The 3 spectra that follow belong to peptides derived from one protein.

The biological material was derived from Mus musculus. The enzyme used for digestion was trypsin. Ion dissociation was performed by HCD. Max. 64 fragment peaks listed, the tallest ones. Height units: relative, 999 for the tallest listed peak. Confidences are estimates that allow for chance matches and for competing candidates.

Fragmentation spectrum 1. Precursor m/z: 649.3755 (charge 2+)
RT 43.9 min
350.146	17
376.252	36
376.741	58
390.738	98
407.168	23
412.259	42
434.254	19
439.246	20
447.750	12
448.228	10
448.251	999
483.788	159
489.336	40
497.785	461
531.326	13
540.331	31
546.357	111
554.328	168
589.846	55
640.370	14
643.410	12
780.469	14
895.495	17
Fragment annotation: 448.251 (b6++) | 497.785 (b7++) | 554.328 (b8++) | 546.357 (b3+) | 390.738 (b5++) | 589.846 (b9++) | 489.336 (b2+) | 376.252 (b1+) | 407.168 (int GPHD) | 439.246 (b6-H2O++) | 350.146 (int PHD) | 895.495 (b6+) | 780.469 (b5+) | 640.370 (parent-H2O++) | 643.410 (b4+)
ID: (tmtpro)-AIGPHDVLAT (prob. 99%)

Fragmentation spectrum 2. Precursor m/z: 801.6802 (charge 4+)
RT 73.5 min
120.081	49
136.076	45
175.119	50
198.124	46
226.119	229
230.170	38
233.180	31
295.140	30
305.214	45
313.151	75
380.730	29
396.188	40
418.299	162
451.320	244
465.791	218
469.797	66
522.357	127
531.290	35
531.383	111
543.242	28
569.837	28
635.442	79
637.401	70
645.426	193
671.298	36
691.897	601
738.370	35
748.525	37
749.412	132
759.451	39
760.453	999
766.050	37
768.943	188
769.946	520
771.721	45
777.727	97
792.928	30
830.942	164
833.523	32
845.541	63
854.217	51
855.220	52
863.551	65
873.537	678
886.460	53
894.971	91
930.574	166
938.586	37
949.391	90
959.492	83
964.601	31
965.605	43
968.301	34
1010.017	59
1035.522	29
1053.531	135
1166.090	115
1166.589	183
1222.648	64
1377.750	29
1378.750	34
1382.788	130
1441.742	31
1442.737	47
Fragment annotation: 760.453 (b4+) | 873.537 (b5+) | 691.897 (y9++) | 451.320 (y1+) | 226.119 (int PQ) | 645.426 (b3+) | 1166.589 (y17++ iso1) | 830.942 (y11++) | 418.299 (b1+) | 1053.531 (y15++) | 749.412 (y10++) | 1382.788 (y9+) | 1166.090 (y17++) | 531.383 (b2+) | 777.727 (y17+++) | 894.971 (y12++) | 959.492 (y13++) | 313.151 (int PQS) | 469.797 (y5++) | 845.541 (a5+) | 1010.017 (y14++) | 886.460 (y12-NH3++) | 120.081 (imm. F) | 198.124 (int PQ-CO) | 305.214 (cleaved tag) | 136.076 (imm. Y) | 938.586 (y5+) | 671.298 (int PQSTEQ) | 738.370 (int PFAEHR) | 295.140 (int PQS-H2O) | 569.837 (y7++) | 543.242 (int PQSTE)
ID: (tmtpro)-LLNDIPQSTEQYDPFAEHRPPK(tmtpro) (prob. 99%)

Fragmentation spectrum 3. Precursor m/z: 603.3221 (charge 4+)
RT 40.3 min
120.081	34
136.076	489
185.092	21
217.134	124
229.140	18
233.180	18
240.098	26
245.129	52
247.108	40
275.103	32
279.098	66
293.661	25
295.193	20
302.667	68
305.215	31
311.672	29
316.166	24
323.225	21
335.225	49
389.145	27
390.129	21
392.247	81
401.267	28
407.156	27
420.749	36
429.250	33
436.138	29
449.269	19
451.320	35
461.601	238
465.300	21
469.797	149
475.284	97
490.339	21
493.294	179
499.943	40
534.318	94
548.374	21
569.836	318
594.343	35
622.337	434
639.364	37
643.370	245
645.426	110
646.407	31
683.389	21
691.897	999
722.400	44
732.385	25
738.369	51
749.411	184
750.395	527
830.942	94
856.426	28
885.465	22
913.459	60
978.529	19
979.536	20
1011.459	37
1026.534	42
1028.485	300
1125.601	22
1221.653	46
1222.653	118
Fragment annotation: 691.897 (y9++) | 750.395 (b4+) | 136.076 (imm. Y) | 622.337 (b3+) | 569.836 (y7++) | 1028.485 (b6+) | 643.370 (y8++) | 461.601 (y9+++) | 749.411 (y10++) | 493.294 (b2+) | 469.797 (y5++) | 217.134 (int PF-CO) | 645.426 (y3+) | 475.284 (b2-H2O+) | 534.318 (y6++) | 830.942 (y11++) | 392.247 (b1+) | 279.098 (int YD) | 913.459 (b5+) | 245.129 (int PF) | 738.369 (int PFAEHR) | 722.400 (a4+) | 499.943 (y10+++) | 1011.459 (b6-NH3+) | 594.343 (a3+) | 451.320 (y1+) | 120.081 (imm. F) | 429.250 (y8+++) | 305.215 (cleaved tag) | 401.267 (y4++) | 407.156 (int QYD) | 732.385 (b4-H2O+) | 316.166 (int PFA) | 885.465 (a5+) | 548.374 (y2+) | 683.389 (y9-NH3++) | 465.300 (a2+)
ID: (tmtpro)-STEQYDPFAEHRPPK(tmtpro) (prob. 99%)

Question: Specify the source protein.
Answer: Splicing factor 3B subunit 1 (Sf3b1, Q99NB9).

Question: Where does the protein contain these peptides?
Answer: LLNDIPQSTEQYDPFAEHRPPK (90-111), STEQYDPFAEHRPPK (97-111), AIGPHDVLAT (1087-1096).

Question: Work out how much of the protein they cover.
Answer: 32 of 1304 residues, which is 2%.